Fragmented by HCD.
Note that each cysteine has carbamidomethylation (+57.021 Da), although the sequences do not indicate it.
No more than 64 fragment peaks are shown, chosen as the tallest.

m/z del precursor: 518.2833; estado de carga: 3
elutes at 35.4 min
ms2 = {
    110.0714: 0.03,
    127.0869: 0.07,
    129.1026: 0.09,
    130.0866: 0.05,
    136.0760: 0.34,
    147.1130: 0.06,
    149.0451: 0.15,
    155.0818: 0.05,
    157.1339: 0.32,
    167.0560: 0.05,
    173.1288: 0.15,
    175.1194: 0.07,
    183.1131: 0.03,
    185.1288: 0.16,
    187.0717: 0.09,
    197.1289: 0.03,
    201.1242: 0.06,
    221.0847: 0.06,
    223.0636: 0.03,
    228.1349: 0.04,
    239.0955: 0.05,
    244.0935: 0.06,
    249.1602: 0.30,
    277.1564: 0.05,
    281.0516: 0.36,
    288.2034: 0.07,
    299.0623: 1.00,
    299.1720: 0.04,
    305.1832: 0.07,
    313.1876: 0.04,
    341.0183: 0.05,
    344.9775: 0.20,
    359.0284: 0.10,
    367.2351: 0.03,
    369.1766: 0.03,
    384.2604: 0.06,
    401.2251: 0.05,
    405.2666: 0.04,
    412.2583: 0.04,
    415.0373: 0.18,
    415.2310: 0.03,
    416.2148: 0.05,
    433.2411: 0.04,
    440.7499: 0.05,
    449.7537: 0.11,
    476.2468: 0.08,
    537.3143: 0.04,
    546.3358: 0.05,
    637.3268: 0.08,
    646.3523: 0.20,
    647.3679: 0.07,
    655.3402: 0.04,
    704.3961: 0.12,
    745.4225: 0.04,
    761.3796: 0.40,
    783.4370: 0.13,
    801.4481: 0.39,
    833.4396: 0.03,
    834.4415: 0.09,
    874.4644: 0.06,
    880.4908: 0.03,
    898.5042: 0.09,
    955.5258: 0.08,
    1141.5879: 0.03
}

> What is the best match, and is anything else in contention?
* ALAGVGEGPPGTLQGTK | 99%

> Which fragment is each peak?
y1-H2O+ (129.10); y1-NH3+ (130.09); y1+ (147.11); a2+ (157.13); b2+ (185.13); internal-AGV (228.13); internal-GEG (244.09); internal-LQG (299.17); y3+ (305.18); b4+ (313.19); a5+ (384.26); y8++ (401.23); b5+ (412.26); y4-H2O+ (415.23); y4-NH3+ (416.21); y4+ (433.24); y9-H2O++ (440.75); y9++ (449.75); b8-H2O+ (637.33); y6+ (647.37); b8+ (655.34); y7+ (704.40); y8-H2O+ (783.44); y8+ (801.45); y9-H2O+ (880.49); y9+ (898.50); y10+ (955.53); y12+ (1141.59)

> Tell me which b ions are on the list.
b2, b4, b5 and b8.

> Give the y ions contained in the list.
y1, y3, y4, y6, y7, y8, y9, y10 and y12.

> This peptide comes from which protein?
FAD-dependent oxidoreductase domain-containing protein 1 (FOXRED1, Q96CU9), residues 300 to 316.